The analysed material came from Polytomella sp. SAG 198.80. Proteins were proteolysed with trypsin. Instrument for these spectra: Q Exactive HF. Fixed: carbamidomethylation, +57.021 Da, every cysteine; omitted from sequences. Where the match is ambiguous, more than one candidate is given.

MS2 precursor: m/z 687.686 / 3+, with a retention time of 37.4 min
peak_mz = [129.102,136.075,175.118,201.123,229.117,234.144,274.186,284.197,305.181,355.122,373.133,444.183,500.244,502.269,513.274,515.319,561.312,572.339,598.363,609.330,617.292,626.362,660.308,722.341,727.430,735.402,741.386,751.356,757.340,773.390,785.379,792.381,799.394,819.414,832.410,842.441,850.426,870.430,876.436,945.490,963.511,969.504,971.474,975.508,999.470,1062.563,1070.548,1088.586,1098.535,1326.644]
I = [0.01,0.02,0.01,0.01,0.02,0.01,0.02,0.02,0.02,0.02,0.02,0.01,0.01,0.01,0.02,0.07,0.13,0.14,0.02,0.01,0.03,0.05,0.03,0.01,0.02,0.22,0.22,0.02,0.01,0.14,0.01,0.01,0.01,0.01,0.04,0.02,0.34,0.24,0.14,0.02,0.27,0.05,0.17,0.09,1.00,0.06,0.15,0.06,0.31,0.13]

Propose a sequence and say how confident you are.
LRDQLDEEVLDYGPLASK, 99%

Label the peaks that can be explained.
234.144 is y(2), 305.181 is y(3), 515.319 is y(5), 572.339 is y(6), 735.402 is y(7), 850.426 is y(8), 963.511 is y(9), 513.274 is b(4), 626.362 is b(5), 741.386 is b(6), 870.430 is b(7), 999.470 is b(8), 500.244 is b(8)^2+, 1098.535 is b(9), 1326.644 is b(11), 129.102 is y(1)-H2O, 201.123 is y(4)-NH3^2+, 832.410 is y(8)-H2O, 609.330 is b(5)-NH3, 598.363 is a(5), 971.474 is a(8), 1070.548 is a(9), 229.117 is int LD, 136.075 is imm(Y)